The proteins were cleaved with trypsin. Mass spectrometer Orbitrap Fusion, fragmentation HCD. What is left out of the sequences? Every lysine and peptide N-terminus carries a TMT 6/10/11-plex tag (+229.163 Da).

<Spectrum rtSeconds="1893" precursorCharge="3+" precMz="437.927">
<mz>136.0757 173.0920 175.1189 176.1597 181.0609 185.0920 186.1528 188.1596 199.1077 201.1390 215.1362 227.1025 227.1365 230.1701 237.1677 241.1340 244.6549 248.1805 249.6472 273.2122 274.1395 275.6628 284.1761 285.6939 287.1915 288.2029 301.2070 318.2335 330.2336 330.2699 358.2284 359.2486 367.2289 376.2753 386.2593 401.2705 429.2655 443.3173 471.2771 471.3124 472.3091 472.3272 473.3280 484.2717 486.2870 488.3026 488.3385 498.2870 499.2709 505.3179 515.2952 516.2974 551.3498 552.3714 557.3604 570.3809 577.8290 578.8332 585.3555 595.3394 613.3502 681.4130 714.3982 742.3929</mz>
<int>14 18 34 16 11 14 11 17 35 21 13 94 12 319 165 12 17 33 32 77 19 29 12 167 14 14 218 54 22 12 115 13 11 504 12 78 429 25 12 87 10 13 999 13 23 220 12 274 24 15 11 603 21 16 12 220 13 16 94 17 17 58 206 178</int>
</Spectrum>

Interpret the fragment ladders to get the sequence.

Precursor record: m/z 437.927 | charge 3+ | neutral mass 1310.759 Da.

Start at 19.018 (water plus a proton) and follow the y series from the C-terminus:
y1 376.2753: +357.2575 = K(+229.16)
y2 473.3280: +97.0527 = P
y3 570.3809: +97.0529 = P
Mass difference, last y ion to MH+: 741.39 = an open gap

b ladder from the N-terminus, baseline proton = 1.007:
b1 301.2070: +300.1997 = A with the terminal +229.16
b2 429.2655: +128.0585 = Q
b3 516.2974: +87.0319 = S
b4 613.3502: +97.0528 = P
b5 742.3929: +129.0427 = E
What is left from the last b ion to MH+ less water: 551.36 = an open gap

The sequence assigned to this spectrum is AQSPEPPK, and its computed mass is 1310.760 Da.

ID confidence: confident
What each peak is: {"185.0920": "internal SP", "199.1077": "internal PE-CO", "227.1025": "internal PE", "230.1701": "tag ion", "237.1677": "y2^2", "273.2122": "a1", "285.6939": "y3^2", "301.2070": "b1", "359.2486": "y1-NH3", "376.2753": "y1", "401.2705": "a2", "429.2655": "b2", "473.3280": "y2", "488.3026": "a3", "498.2870": "b3-H2O", "499.2709": "b3-NH3", "516.2974": "b3", "552.3714": "y3-H2O", "570.3809": "y3", "585.3555": "a4", "595.3394": "b4-H2O", "613.3502": "b4", "681.4130": "y4-H2O", "714.3982": "a5", "742.3929": "b5"}